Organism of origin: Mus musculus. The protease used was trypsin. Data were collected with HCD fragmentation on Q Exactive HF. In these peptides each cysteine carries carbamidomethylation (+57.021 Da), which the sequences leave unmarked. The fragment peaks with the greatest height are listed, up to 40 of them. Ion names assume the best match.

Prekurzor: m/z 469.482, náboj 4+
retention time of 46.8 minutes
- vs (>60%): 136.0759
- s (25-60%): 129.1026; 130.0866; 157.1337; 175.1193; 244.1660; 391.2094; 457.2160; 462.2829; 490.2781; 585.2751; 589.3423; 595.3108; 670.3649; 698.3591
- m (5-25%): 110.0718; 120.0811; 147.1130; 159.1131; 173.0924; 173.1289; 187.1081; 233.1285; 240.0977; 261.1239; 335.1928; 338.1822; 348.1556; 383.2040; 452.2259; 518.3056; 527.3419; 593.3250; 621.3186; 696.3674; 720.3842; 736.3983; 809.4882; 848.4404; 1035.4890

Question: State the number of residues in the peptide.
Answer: The peptide is 15 residues long.

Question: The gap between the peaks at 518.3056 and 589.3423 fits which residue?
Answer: The two peaks differ by 71.0367; this matches alanine (A), residue mass 71.0371.

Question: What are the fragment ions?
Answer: 136.08: immonium Y; 175.12: y1; 490.28: b4; 462.28: a4; 589.34: y5; 391.21: b3; 720.38: y6; 593.33: a5; 621.32: b5; 120.08: immonium F; 518.31: y4; 848.44: y7

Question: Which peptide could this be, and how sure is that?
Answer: RFSVMYNEQMASQKR, 0.99
Probable co-eluting peptide: QRGDQLIPYSTK/3 at m/z 469.26, with 147.11: y1; 335.19: y3; 457.22: b4; 585.28: b5; 595.31: y5; 698.36: b6